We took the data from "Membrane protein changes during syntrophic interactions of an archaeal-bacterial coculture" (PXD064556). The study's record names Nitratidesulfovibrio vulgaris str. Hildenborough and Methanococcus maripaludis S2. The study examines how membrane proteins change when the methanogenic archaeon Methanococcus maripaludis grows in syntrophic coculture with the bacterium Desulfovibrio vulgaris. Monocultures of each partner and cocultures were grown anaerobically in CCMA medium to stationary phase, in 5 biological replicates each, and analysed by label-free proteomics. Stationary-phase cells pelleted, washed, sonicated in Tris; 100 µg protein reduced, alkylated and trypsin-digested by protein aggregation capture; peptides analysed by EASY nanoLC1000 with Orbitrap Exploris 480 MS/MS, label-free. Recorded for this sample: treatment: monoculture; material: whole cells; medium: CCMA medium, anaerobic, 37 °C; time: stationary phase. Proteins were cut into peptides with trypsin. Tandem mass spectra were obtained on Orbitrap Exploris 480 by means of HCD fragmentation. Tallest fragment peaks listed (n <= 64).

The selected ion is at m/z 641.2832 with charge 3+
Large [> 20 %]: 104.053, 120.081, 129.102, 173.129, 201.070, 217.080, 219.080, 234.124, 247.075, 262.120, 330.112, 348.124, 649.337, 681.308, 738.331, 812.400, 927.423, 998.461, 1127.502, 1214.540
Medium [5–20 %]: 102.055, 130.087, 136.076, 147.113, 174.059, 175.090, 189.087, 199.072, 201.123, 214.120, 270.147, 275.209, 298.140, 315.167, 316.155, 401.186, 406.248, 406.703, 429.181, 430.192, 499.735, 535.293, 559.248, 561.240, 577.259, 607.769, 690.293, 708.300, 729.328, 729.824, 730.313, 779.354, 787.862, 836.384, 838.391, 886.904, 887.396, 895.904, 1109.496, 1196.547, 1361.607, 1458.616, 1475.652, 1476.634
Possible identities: {"MDTVNFSEADYNEMKK": "99%"}
Modified residues: none; Elemental formula: C81H124N20O30S2; Calculated monoisotopic mass: 1920.8234 Da; Observed mass: 1920.828 Da; Residues the ladder does not order: none
Identified fragments:
- imm E, 102.055
- imm M, 104.053
- imm F, 120.081
- y(1)-H2O, 129.102
- y(1)-NH3, 130.087
- imm Y, 136.076
- y(1), 147.113
- int. TV-CO, 173.129
- int. TV, 201.123
- int. VN, 214.120
- a(2), 219.080
- int. NF-CO, 234.124
- b(2), 247.075
- int. NF, 262.120
- y(2), 275.209
- int. TVN, 315.167
- b(3)-H2O, 330.112
- b(3), 348.124
- y(3), 406.248
- y(6) 2+, 406.703
- b(4)-H2O, 429.181
- int. DTVN, 430.192
- y(8) 2+, 499.735
- y(4), 535.293
- b(5), 561.240
- y(10) 2+, 607.769
- y(5), 649.337
- y(11) 2+, 681.308
- b(6)-H2O, 690.293
- b(6), 708.300
- y(12)-H2O 2+, 729.328
- y(12)-NH3 2+, 729.824
- y(12) 2+, 738.331
- y(13)-NH3 2+, 779.354
- y(13) 2+, 787.862
- y(6), 812.400
- y(14) 2+, 838.391
- y(15)-H2O 2+, 886.904
- y(15)-NH3 2+, 887.396
- y(15) 2+, 895.904
- y(7), 927.423
- y(8), 998.461
- y(9)-H2O, 1109.496
- y(9), 1127.502
- y(10), 1214.540
- y(11), 1361.607
- y(12)-NH3, 1458.616
- y(12), 1475.652